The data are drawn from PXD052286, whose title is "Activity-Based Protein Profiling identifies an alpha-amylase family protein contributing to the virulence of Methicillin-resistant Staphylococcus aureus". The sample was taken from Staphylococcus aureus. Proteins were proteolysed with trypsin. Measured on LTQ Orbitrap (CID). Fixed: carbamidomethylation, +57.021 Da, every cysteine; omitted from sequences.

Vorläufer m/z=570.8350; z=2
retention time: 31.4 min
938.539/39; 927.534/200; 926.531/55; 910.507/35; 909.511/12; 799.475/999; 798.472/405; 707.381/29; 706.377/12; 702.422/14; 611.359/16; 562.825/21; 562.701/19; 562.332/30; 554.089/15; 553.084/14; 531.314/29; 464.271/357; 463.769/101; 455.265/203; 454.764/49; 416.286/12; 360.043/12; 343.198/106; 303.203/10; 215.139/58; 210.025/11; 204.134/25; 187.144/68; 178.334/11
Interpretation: TLQPGLDLVGK
ID confidence: 0.99
Elemental formula: C51H89N13O16 | Calculated monoisotopic mass: 1139.6550 Da | Precursor mass error: +0.4 ppm | Backbone bonds with an ion: 6 of 10 | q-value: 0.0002
Fragment annotation:
y2 204.134
y3 303.203
y4 416.286
y5 531.314
y8 798.472
y9 926.531
y9++ 463.769
b2 215.139
b3 343.198
y9-NH3 909.511
y9-H2O++ 454.764
a2 187.144